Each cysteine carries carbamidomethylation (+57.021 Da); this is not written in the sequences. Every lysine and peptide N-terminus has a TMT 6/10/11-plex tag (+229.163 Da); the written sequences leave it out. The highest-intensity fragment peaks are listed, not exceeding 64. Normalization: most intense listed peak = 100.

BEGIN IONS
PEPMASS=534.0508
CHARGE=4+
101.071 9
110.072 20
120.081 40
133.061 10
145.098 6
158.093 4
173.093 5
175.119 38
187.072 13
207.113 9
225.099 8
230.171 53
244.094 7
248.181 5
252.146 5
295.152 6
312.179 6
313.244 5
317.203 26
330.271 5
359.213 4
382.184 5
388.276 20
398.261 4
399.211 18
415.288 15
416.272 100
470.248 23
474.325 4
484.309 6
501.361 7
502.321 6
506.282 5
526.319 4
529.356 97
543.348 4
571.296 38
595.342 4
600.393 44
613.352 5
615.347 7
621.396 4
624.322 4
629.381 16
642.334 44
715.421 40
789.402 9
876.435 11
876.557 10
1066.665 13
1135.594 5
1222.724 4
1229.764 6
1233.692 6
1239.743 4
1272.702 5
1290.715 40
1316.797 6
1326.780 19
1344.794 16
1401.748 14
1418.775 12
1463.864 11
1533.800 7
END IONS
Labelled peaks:
101.071,imm. Q
110.072,imm. H
120.081,imm. F
145.098,internal AT-CO
158.093,y1-NH3
173.093,internal AT
175.119,y1
187.072,internal AD
225.099,internal SH
230.171,tag ion
244.094,internal DQ
295.152,y2-NH3
312.179,y2
317.203,b1
382.184,y3-NH3
388.276,a2
398.261,b2-H2O
399.211,y3
415.288,internal GK
416.272,b2
470.248,y4
484.309,internal GKS-H2O
501.361,a3
502.321,internal GKS
529.356,b3
543.348,internal QGK
571.296,y5
600.393,b4
624.322,y6-H2O
629.381,b8++
642.334,y6
715.421,b5
789.402,y7
876.435,y8
1233.692,y9
1239.743,b8-H2O
1272.702,y10-H2O
1290.715,y10
1316.797,a9
1326.780,b9-H2O
1344.794,b9
1401.748,y11-NH3
1418.775,y11
1533.800,y12
Putative peptide: SVLADQGKSFATASHR
Estimated probability: 0.99
Monoisotopic mass: 2132.1744 Da
Matched intensity: 88%
Bonds covered: 15 of 15
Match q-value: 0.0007
Source protein: Bcl-2-associated transcription factor 1 (BCLAF1, Q9NYF8)
Species: Homo sapiens
Observed mass: 2132.174 Da

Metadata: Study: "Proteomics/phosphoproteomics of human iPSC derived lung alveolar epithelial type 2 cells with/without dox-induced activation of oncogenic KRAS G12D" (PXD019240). The sample was obtained from Homo sapiens. Proteolysis was carried out with trypsin. The mass spectrometer used for acquisition was Q Exactive HF-X. Fragment m/z values are singly charged equivalents where a charge could be assigned, and as recorded otherwise.